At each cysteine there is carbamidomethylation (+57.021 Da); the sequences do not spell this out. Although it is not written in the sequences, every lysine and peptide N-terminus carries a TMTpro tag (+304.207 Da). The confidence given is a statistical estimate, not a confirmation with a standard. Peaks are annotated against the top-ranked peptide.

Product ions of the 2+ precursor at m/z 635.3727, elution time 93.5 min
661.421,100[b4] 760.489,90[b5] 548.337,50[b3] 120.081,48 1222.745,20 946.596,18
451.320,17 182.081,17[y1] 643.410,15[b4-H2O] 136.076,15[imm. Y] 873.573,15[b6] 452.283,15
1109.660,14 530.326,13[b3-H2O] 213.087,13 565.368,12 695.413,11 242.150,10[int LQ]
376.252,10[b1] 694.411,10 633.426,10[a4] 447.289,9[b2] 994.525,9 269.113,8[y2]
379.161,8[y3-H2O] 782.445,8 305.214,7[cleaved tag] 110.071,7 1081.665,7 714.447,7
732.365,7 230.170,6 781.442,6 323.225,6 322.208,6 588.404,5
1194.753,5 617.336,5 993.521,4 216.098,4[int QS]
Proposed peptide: AATIVLQSY
Confidence: almost certain
Monoisotopic mass: 1268.7301 Da | Mass error: +0.6 ppm | Bonds covered: 8 of 8 | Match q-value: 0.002 | Protein: Unconventional myosin-Va (Myo5a, Q9QYF3) | Position in protein: 839-847 | Protein's organism: Rattus norvegicus | Observed mass: 1268.731 Da | Termini: one end was not made by the enzyme | Residues the ladder does not order: none

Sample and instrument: Organism of origin: Rattus norvegicus. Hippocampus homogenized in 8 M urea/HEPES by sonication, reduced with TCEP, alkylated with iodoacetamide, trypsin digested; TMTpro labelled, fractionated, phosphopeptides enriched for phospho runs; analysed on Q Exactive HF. Experimental condition: material: hippocampus; time: young adult (8 weeks old at start); tmt mix: ethanol gavage and water gavage rats; fraction: 7. Proteolysis: trypsin. Instrument | Q Exactive HF.